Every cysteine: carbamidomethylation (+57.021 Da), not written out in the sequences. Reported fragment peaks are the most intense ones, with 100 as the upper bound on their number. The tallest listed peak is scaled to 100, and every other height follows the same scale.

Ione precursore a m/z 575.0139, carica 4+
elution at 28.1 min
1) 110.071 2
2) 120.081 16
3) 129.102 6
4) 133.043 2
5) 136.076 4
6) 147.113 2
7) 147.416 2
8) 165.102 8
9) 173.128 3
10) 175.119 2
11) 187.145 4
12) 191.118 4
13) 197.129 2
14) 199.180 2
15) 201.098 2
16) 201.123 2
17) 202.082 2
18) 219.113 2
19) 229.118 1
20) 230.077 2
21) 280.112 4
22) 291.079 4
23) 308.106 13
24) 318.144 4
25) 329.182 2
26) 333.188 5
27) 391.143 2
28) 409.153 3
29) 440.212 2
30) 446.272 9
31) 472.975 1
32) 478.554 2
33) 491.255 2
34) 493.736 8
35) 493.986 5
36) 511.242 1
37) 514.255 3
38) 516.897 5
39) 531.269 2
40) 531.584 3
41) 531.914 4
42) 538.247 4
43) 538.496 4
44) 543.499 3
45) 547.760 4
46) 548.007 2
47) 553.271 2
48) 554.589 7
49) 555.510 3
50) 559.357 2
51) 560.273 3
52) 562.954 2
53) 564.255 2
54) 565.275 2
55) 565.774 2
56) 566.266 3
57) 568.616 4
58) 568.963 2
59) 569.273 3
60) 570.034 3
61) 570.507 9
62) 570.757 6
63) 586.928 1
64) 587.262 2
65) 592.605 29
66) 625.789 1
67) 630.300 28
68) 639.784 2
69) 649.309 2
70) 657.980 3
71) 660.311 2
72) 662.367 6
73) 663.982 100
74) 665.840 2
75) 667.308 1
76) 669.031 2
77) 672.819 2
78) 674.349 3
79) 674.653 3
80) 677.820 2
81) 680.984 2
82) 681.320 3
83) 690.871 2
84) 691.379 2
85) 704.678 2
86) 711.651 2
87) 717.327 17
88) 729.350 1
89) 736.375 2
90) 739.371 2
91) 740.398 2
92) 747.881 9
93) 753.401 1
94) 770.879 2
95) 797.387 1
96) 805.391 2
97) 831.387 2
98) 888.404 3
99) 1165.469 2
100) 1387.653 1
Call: FCTINLDDCASRPCQRGAR
Certainty: probable, 90%
Error: +0.2 ppm | Explained intensity: 56% | Bond coverage: 9 of 18 | Observed mass: 2296.026 Da
Matched peaks:
ion	m/z
imm. F	120.081
imm. C(cam)	133.043
y1+	175.119
int. LD-CO	201.123
int. LD	229.118
a2+	280.112
b2+	308.106
int. TIN	329.182
b3-H2O+	391.143
b3+	409.153
y11+++	440.212
y16++++	472.975
y12+++	478.554
y13+++	516.897
y18++++	538.247
y18++++ isotope	538.496
y14+++	554.589
prec-H2O++++	570.507
prec-NH3++++	570.757
y15+++	592.605
y16+++	630.300
y17+++	663.982
y12++	717.327
y14++	831.387
y15++	888.404

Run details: The sample: run type: standard. The spectra were recorded with HCD fragmentation. Material: synthetic peptides.